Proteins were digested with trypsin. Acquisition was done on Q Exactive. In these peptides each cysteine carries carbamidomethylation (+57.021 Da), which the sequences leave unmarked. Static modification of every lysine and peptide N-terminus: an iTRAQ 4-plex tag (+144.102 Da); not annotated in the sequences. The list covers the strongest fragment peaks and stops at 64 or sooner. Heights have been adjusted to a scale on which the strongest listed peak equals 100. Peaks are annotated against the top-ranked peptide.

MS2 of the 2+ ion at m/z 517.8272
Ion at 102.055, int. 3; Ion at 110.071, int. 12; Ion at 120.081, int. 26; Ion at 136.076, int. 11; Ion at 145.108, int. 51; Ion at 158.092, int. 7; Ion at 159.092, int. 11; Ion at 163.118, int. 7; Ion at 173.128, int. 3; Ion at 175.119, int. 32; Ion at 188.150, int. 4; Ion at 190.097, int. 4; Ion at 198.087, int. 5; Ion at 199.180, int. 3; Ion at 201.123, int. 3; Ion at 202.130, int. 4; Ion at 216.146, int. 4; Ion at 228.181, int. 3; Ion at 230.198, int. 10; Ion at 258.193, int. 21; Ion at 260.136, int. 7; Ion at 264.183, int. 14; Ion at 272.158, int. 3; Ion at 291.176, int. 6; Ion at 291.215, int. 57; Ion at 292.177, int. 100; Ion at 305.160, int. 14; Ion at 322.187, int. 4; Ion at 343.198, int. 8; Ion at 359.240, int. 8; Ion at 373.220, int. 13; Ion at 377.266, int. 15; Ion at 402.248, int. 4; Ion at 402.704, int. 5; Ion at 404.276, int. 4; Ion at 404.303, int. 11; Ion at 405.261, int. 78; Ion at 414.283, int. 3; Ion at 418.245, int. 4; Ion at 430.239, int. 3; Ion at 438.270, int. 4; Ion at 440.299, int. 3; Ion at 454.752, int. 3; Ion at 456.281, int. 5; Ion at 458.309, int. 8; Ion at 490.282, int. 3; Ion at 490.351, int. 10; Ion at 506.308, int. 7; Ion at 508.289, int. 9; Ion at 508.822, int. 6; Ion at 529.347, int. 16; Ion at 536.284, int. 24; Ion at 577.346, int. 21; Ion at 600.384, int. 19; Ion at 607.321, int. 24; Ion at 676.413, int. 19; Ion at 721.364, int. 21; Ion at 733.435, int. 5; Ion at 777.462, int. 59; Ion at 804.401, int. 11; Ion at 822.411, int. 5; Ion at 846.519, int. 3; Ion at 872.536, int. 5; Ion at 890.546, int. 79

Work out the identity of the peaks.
[(175.119, "y1"), (322.187, "y2"), (506.308, "y4"), (577.346, "y5"), (676.413, "y6"), (777.462, "y7"), (258.193, "b1"), (359.240, "b2"), (458.309, "b3"), (529.347, "b4"), (600.384, "b5"), (158.092, "y1-NH3"), (305.160, "y2-NH3"), (418.245, "y3-NH3"), (440.299, "b3-H2O"), (230.198, "a1"), (508.822, "p-H2O²⁺"), (272.158, "internal-TVA"), (343.198, "internal-TVAA"), (120.081, "imm F"), (145.108, "cleaved tag")]

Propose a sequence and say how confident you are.
LTVAAIFR 99%

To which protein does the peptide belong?
Tubulin beta-2A chain (Tubb2a, Q7TMM9), residues 311 to 318; the same sequence is also encoded elsewhere (other genes: 1).

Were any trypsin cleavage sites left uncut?
No, none.